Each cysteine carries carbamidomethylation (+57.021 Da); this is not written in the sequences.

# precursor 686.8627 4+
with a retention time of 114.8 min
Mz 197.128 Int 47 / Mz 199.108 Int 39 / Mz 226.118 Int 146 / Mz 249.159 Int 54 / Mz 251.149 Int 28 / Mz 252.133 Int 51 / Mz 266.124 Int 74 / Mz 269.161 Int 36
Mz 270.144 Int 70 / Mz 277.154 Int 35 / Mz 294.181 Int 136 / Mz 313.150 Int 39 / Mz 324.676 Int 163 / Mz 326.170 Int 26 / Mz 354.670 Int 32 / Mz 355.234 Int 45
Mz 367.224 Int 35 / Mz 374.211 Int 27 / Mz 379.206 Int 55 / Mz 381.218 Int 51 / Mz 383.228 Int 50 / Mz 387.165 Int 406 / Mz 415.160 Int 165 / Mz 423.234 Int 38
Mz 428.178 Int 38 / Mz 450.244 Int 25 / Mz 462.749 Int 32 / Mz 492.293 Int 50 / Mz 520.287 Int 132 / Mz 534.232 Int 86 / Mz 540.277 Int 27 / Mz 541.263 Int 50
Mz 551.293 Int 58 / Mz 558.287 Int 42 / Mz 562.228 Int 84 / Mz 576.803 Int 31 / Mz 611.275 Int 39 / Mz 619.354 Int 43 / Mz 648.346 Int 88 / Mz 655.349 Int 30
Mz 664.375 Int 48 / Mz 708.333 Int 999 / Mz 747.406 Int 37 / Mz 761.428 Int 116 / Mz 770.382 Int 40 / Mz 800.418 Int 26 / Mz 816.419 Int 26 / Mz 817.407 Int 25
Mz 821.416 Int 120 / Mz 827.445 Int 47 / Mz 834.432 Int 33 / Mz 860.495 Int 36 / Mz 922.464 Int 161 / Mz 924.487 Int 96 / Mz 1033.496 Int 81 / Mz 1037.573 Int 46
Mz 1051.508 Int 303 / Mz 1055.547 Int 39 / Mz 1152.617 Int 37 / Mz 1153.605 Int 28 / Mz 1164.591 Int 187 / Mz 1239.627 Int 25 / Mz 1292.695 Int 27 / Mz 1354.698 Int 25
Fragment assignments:
294.181,y2
611.275,y5
708.333,y6
354.670,y6(2+)
821.416,y7
922.464,y8
1051.508,y9
1164.591,y10
1292.695,y11
816.419,y21(3+)
197.128,b2
619.354,b6
747.406,b7
374.211,b7(2+)
860.495,b8
277.154,y2-NH3
1033.496,y9-H2O
199.108,PT internal
251.149,IH internal
252.133,PTA-H2O internal
266.124,HQ internal
270.144,PTA internal
379.206,IHQ internal
383.228,PTAI internal
415.160,PN[-17.0265]GY internal
423.234,TAIH internal
450.244,AIHQ internal
492.293,IHQL internal
520.287,PTAIH internal
562.228,PN[-17.0265]GYF internal
648.346,PTAIHQ internal
Best candidate: VPTAIHQLYLDSNKIETIPN[-17.0265]GYFK
Confidence: fair, 70%
Neutral mass: 2743.422 Da

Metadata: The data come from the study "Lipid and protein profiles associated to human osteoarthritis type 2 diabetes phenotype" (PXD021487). Taxon: Homo sapiens. Recorded for this sample: material: cartilage tissue; clinical group: osteoarthritis; extract: tryptic peptide digest. Protein cleavage by trypsin. Measured on Q Exactive (HCD).